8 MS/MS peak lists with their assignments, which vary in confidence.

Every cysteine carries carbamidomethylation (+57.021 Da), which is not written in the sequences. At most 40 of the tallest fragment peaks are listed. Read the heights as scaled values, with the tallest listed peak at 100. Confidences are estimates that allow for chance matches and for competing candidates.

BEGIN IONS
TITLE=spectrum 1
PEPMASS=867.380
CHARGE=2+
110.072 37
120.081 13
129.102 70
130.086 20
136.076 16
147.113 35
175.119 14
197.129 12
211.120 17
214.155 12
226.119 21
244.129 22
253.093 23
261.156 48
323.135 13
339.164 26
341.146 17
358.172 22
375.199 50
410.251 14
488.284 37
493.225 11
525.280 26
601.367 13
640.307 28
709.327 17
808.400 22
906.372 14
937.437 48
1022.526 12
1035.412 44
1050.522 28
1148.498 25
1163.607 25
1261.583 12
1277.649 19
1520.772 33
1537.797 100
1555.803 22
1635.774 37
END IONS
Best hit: unassigned

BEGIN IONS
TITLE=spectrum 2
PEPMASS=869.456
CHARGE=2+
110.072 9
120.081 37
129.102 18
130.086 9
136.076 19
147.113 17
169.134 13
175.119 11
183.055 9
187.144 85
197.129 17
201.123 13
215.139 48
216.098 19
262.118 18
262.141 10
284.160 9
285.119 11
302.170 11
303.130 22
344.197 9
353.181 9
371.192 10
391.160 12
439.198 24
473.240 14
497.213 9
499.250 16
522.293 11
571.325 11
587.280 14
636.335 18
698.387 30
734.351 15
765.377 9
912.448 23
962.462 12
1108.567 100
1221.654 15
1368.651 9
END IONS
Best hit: none found

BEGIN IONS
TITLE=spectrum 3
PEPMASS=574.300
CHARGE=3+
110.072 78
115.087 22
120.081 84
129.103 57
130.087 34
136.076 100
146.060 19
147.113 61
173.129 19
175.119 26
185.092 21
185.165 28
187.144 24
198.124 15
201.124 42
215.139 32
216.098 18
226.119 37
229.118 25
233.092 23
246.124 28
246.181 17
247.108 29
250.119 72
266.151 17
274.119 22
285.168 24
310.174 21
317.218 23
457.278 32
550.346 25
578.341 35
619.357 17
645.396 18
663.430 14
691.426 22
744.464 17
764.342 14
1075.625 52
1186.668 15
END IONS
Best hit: SWM[Oxidation]PQPSILAHPNVK
Estimated confidence: highly likely
Other candidates: none found
Fragment ions:
m/z 110.072: H immonium
m/z 147.113: y1
m/z 129.103: y1-H2O
m/z 1075.625: y10
m/z 130.087: y1-NH3
m/z 457.278: y4
m/z 246.124: a2
m/z 274.119: b2
m/z 246.181: y2
m/z 619.357: internal-PSILAH
m/z 1186.668: y11-NH3

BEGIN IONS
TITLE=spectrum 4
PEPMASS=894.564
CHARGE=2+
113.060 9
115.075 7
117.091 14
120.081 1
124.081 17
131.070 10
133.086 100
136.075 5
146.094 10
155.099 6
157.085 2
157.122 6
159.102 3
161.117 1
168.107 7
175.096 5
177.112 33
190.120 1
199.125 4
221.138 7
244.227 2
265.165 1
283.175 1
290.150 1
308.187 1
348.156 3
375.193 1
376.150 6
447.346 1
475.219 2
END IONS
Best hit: no peptide assigned

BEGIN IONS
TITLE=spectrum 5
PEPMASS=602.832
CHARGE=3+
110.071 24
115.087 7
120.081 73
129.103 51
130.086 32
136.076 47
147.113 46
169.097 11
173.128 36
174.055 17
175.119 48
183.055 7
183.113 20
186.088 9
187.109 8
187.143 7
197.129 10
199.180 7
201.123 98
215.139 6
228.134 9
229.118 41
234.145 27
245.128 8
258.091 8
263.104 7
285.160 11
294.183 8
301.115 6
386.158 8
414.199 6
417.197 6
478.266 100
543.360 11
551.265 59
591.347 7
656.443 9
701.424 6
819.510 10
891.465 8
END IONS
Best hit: unidentified

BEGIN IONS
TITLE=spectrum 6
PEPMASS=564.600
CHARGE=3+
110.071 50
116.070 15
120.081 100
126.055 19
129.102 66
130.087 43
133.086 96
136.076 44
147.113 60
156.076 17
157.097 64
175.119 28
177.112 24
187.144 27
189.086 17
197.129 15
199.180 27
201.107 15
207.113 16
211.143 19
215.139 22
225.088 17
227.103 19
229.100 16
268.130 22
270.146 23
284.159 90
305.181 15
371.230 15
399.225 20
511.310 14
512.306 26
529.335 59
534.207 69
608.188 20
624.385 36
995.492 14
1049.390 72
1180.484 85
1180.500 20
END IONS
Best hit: unassigned

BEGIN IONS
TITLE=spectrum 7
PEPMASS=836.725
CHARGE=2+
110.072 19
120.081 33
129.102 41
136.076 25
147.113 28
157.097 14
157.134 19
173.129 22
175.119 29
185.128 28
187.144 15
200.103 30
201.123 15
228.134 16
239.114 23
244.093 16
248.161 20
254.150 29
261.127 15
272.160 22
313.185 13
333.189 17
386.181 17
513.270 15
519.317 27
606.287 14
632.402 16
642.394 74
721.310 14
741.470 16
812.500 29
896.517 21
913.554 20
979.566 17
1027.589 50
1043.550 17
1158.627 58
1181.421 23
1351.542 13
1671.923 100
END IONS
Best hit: unknown

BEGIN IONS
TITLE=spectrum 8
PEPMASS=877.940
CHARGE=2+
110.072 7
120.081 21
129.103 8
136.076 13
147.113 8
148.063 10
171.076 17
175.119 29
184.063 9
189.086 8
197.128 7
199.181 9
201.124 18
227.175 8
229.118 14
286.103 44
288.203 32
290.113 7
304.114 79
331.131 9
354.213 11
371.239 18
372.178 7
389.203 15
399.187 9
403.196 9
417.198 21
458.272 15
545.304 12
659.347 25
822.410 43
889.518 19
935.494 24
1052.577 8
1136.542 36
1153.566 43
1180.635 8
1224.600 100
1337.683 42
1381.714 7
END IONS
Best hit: none found

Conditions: The study's record names Spodoptera frugiperda and Trichoplusia ni. Proteogenomic resource study building genome assemblies and gene predictions for the insect cell lines Sf21 (Spodoptera frugiperda) and High Five (Trichoplusia ni). Deep proteomes of each cell line were acquired to validate predicted genes; there is no experimental treatment. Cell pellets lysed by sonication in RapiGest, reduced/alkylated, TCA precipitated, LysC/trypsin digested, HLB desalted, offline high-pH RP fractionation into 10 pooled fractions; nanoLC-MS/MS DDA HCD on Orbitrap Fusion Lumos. Protease used: trypsin. Multiply charged fragments may be listed at their singly charged m/z, since the data were charge-deconvoluted.